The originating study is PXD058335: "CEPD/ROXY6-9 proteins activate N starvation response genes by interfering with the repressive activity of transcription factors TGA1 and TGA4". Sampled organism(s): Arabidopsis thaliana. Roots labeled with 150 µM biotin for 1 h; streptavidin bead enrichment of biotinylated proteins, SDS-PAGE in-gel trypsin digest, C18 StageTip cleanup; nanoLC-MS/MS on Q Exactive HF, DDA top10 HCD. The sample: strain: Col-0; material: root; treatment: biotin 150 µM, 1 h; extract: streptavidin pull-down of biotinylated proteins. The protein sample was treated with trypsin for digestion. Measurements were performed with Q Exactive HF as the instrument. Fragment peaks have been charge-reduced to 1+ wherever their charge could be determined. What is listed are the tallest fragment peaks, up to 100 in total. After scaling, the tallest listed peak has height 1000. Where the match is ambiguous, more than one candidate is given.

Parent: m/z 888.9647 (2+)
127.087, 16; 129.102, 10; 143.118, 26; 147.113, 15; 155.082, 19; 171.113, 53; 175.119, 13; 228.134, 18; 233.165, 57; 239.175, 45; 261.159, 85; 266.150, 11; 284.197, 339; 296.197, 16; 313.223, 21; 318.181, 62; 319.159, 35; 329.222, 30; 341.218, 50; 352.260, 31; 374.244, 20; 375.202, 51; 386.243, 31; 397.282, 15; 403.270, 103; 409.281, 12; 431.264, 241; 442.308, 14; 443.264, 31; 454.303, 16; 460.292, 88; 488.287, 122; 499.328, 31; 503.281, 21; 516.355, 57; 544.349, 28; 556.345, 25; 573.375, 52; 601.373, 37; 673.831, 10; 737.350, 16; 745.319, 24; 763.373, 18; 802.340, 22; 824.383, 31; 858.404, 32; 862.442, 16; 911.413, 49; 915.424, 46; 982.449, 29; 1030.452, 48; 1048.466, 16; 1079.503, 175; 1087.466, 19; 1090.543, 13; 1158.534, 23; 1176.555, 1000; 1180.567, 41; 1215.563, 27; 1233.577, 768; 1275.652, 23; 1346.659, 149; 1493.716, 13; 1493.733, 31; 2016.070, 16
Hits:
1. GIIFLGPPASSM[Dioxidation]AALGDK (fairly high)
Mods: dioxidation on M12; Molecular formula: C79H129N19O25S; Monoisotopic mass: 1775.9128 Da; Precursor error: +1.2 ppm; Bonds covered: 13 of 17; Precursor neutral mass: 1775.915 Da
Ion assignments:
147.113: y1
319.159: y3
503.281: y5
737.350: y7
824.383: y8
911.413: y9
982.449: y10
1079.503: y11
1176.555: y12
1233.577: y13
1346.659: y14
673.831: y14^2
1493.733: y15
171.113: b2
284.197: b3
431.264: b4
544.349: b5
601.373: b6
129.102: y1-H2O
1215.563: y13-H2O
143.118: a2
403.270: a4
516.355: a5
573.375: a6
127.087: internal GP-CO
155.082: internal GP
233.165: internal IF-CO
261.159: internal IF
266.150: internal PPA
318.181: internal FLG
374.244: internal IIF